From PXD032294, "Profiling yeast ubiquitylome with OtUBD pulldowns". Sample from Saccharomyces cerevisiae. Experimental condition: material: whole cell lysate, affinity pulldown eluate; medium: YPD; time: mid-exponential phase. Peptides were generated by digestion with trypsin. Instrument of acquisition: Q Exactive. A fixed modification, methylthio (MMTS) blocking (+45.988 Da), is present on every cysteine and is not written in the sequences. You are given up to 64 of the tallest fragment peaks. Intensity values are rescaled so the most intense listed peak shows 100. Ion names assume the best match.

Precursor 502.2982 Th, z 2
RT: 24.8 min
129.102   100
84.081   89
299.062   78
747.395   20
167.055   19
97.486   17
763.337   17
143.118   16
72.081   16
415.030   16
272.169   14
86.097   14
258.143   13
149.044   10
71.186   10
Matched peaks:
m/z 72.081: V immonium
m/z 84.081: K-NH3 immonium
m/z 86.097: L/I immonium
m/z 747.395: y7
Suggested sequence: KKTGDLSVR
Estimated confidence: weak, 60%